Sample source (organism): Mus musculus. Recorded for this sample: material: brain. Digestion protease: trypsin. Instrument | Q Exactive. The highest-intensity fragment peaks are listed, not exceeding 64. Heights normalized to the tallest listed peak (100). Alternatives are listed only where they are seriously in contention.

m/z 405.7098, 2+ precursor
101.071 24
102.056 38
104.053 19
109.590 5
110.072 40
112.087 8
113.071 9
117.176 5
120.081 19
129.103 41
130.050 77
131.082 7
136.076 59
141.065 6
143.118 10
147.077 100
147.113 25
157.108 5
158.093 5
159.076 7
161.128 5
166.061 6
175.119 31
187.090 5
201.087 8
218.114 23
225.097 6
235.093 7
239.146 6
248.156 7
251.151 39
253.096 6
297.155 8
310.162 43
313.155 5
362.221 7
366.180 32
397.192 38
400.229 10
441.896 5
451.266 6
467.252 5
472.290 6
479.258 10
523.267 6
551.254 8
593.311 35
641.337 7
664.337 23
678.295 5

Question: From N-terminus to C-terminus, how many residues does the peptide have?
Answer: Length: 7 residues.

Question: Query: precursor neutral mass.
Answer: The expression (m/z − 1.00728) × 2 evaluates to 809.405 Da.

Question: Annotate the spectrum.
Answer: imm Q at 101.071, imm H at 110.072, y1-NH3 at 130.050, y1 at 147.077, y2-NH3 at 201.087, y2 at 218.114, internal HD-CO at 225.097, b2 at 251.151, internal HD at 253.096, b5++ at 297.155, b3 at 366.180, precursor-NH3++ at 397.192, a4 at 451.266, b4 at 479.258, b5 at 593.311, b6 at 664.337

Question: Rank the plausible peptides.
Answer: LHDINAQ
Estimated confidence: 0.95

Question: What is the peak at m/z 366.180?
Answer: For m/z 366.180, the assignment is b3: the first 3 residues (LHD), charge 1+.

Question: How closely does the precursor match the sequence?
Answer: Compared with the calculated m/z (405.7089), the error amounts to +2.3 ppm.